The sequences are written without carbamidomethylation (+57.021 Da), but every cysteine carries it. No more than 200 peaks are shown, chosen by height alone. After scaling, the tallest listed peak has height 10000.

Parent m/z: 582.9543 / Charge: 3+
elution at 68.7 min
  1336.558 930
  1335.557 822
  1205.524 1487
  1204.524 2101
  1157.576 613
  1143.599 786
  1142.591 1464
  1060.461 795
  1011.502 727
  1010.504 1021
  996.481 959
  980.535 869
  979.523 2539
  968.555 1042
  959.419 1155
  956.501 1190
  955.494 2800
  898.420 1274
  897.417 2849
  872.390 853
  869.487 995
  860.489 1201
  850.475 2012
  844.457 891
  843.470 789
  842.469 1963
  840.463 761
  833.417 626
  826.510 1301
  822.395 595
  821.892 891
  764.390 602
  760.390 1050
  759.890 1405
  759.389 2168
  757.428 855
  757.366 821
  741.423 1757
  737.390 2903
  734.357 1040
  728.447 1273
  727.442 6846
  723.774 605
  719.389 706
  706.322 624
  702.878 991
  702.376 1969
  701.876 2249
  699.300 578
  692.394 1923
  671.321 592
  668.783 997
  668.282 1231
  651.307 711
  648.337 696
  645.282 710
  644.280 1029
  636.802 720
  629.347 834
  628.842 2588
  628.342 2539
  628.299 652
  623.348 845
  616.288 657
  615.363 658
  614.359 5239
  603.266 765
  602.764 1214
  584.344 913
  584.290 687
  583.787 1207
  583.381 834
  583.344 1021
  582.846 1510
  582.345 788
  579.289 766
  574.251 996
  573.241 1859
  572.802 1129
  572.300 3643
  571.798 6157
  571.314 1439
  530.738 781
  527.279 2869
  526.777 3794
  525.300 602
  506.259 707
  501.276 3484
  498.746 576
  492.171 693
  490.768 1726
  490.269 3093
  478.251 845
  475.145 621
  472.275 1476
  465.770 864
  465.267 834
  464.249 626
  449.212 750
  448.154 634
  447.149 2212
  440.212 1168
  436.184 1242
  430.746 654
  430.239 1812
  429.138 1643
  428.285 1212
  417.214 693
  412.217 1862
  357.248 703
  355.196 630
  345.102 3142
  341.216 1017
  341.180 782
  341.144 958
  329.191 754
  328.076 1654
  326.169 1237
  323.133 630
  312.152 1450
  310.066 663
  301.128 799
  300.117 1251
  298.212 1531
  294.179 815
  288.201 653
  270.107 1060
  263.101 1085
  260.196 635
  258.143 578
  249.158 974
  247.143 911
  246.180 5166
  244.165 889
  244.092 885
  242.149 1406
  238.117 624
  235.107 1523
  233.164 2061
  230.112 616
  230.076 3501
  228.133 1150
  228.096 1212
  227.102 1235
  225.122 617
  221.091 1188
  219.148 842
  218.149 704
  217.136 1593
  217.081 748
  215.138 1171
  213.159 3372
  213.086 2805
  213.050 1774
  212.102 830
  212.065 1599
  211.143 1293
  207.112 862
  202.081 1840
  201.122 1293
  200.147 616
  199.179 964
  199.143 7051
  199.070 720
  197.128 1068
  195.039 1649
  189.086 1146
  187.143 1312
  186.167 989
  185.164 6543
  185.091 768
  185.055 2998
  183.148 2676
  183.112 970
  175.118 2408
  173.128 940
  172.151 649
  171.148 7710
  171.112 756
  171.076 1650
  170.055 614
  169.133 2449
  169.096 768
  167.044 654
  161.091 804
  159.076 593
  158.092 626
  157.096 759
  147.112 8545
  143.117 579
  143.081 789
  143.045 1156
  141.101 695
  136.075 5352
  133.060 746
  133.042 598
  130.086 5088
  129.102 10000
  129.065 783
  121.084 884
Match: DNDFIYHDRVPEVK (confident, 99%)
Molecular formula: C78H115N21O25
Precursor error: +2.2 ppm
Explained intensity: 32%
Source protein: Programmed cell death 6-interacting protein (pdcd6ip, A0A671U1Q6)
Location: 313-326
Order not fixed by the main ion series: D1-N2, R9-V10, P11-E12
Matched peaks: 129.102 is y1-H2O; 130.086 is y1-NH3; 136.075 is imm(Y); 147.112 is y1; 202.081 is a2; 212.065 is b2-H2O; 213.050 is b2-NH3; 230.076 is b2; 246.180 is y2; 326.169 is internal VPE; 328.076 is b3-NH3; 345.102 is b3; 472.275 is y4; 475.145 is b4-NH3; 490.269 is y8 2+; 490.768 is y8 2+ isotope; 492.171 is b4; 571.798 is y9 2+; 572.300 is y9 2+ isotope; 572.802 is y9 2+ 2nd isotope; 628.342 is y10 2+; 628.842 is y10 2+ isotope; 629.347 is y10 2+ 2nd isotope; 701.876 is y11 2+; 702.376 is y11 2+ isotope; 702.878 is y11 2+ 2nd isotope; 727.442 is y6; 728.447 is y6 isotope; 759.389 is y12 2+; 759.890 is y12 2+ isotope; 760.390 is y12 2+ 2nd isotope; 842.469 is y7; 843.470 is y7 isotope; 979.523 is y8; 1142.591 is y9; 1143.599 is y9 isotope

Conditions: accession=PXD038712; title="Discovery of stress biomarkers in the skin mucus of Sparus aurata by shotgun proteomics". Organism: Sparus aurata. Recorded for this sample: material: skin mucus; treatment: hypoxia. For digestion, trypsin was used. Mass spectrometer: Q Exactive.